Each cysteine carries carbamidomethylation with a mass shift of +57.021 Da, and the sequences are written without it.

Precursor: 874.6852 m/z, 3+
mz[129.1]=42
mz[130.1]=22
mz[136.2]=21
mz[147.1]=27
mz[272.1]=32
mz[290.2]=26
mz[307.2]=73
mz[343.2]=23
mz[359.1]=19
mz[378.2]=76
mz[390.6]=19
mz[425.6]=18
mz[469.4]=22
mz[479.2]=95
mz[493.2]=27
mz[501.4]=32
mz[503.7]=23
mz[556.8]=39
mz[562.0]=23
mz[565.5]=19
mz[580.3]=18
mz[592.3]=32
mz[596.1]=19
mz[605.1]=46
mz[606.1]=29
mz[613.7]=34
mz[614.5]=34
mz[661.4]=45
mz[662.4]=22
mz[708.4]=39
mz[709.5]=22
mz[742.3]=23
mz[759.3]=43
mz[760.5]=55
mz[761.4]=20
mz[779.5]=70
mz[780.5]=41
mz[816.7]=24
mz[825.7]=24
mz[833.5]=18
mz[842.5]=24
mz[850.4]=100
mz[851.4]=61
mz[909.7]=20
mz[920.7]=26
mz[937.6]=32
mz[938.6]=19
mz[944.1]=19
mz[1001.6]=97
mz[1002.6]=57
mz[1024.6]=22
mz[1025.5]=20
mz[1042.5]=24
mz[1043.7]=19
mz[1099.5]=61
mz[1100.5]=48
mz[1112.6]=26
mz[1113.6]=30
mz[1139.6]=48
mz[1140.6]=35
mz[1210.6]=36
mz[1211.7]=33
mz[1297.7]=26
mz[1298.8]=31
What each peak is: y1 +K = 147.1, y2 +C = 307.2, y3 +A = 378.2, y4 +T = 479.2, y5 +L = 592.3, y6 +S(ph) = 759.3, b5 = 493.2, b6 +S = 580.3, b7 +Q = 708.4, b8 +A = 779.5, b8^2+ = 390.6, b9 +A = 850.4, b10 +S = 937.6, b10^2+ = 469.4, b11 +S = 1024.6, b12 +D = 1139.6, b13^2+ +S = 613.7, b14 +A = 1297.7, b17^2+ +QGS(ph) = 825.7, y2-NH3 = 290.2, y6-H3PO4 = 661.4, y7-H3PO4 = 760.5, y9-H3PO4 = 1042.5, y10-H3PO4 = 1099.5, b9-NH3 = 833.5, imm Y = 136.2, y6-H3PO4 13C = 662.4, b7 13C = 709.5, b8 13C = 780.5, b9 13C = 851.4, b10 13C = 938.6, y9-H3PO4 13C = 1043.7, y10-H3PO4 13C = 1100.5, b12 13C = 1140.6
Candidates:
* KGGSYSQAASSDSAQGS(ph)DVS(ph)LTACK | very likely, 95%
Modified residues: phosphorylation on S17 and phosphorylation on S20 | Chemical formula: C98H162N30O48P2S | Precursor error: -0.6 ppm | Matched intensity: 60% | Backbone bonds with an ion: 17 of 24 | Neutral mass: 2621.034 Da | Residues whose order the peaks leave open: K1-Y5, Q15-S17, D18-V19

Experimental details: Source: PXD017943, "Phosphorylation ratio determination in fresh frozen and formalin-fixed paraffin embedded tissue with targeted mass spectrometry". The biological source of the sample is Homo sapiens. Experimental condition: material: formalin-fixed paraffin-embedded brain tissue; clinical group: glioblastoma multiforme. Recorded on Orbitrap Fusion Lumos. Fragment m/z values are accurate only to about 0.5.